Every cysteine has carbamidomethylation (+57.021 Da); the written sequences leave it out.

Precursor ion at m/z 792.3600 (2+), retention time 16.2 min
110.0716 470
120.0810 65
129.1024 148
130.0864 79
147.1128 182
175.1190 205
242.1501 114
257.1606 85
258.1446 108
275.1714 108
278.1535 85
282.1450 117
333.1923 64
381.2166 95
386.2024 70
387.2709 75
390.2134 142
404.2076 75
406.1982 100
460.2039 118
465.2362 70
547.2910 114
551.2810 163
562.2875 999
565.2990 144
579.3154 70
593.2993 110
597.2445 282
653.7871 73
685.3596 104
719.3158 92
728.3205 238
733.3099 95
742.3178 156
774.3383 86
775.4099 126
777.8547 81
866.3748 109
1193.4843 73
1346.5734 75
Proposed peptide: DDRDHINPDDLMK
Est. probability: 90%
Molecular formula: C64H102N20O25S
Precursor error: +0.6 ppm
Intensity explained: 26%
Bonds covered: 4 of 12
Residues the ladder does not order: D1-N7, P8-D10
Fragment ions:
147.1128	y1
278.1535	y2
866.3748	b7
1193.4843	b10
597.2445	b10^2+
653.7871	b11^2+
129.1024	y1-H2O
130.0864	y1-NH3
110.0716	Imm-H

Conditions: The sample is from Saccharomyces cerevisiae. The sample: material: affinity-purified protein complexes from cell lysate; medium: YPD rich medium; time: grown to OD600 1.0; extract: anti-FLAG or IgG bead affinity purification, on-bead trypsin digest. The peptides result from digestion with trypsin. The mass spectrometer used was Q Exactive HF, with HCD as the fragmentation method.